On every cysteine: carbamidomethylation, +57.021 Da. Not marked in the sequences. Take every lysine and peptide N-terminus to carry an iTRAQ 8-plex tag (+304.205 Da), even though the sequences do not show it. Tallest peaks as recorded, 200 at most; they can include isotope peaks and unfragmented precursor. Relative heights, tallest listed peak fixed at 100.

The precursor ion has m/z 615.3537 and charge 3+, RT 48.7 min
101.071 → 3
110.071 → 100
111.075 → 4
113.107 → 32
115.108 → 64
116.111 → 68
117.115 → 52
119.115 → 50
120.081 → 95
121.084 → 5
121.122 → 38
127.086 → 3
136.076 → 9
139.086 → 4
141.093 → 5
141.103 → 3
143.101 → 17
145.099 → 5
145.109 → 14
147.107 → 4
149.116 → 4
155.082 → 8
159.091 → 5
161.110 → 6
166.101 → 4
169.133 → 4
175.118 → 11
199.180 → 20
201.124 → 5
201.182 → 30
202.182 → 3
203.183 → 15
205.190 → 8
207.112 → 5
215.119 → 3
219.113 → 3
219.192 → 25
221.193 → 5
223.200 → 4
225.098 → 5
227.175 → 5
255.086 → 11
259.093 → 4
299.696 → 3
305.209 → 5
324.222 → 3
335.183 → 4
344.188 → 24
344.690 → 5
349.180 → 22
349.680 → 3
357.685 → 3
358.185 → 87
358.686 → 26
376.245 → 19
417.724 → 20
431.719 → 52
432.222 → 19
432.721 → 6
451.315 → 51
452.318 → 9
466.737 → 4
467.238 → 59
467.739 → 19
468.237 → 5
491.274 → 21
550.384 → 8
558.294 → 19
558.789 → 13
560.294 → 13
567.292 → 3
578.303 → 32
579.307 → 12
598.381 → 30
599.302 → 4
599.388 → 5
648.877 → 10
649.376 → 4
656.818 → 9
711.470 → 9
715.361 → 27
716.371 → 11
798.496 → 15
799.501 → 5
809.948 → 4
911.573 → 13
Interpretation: AN[+0.9840]SHFALSLFK
ID confidence: 99%
Modified residues: deamidation on N2
Chemical formula: C72[13C]14H134N20[15N]2O22
Intensity explained: 69%
Bond coverage: 10 of 10
Protein: Antithrombin-III (serpinC1, A0A4D6D1B9)
Precursor neutral mass: 1843.039 Da
Interpreted peaks:
immonium H: 110.071
immonium H+i: 111.075
reporter ion: 113.107
reporter ion: 115.108
reporter ion: 116.111
reporter ion: 117.115
reporter ion: 119.115
reporter ion: 121.122
internal LS: 201.124
internal FA: 219.113
internal SH: 225.098
y2^2: 299.696
tag ion: 305.209
b4-H2O^2: 349.180
b4-H2O^2+i: 349.680
b4^2: 358.185
b4^2+i: 358.686
b1: 376.245
b5^2: 431.719
b5^2+i: 432.222
b5^2+2i: 432.721
y1: 451.315
y1+i: 452.318
b6^2: 467.238
b6^2+i: 467.739
b6^2+2i: 468.237
b2: 491.274
b8-H2O^2: 558.294
b8-NH3^2: 558.789
b3-H2O: 560.294
b8^2: 567.292
b3: 578.303
b3+i: 579.307
y2: 598.381
y2+i: 599.388
y3: 711.470
b4: 715.361
y4: 798.496
y4+i: 799.501
y5: 911.573

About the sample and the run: Source organism: Ctenopharyngodon idella. The digesting enzyme was trypsin. Instrument of acquisition: Q Exactive.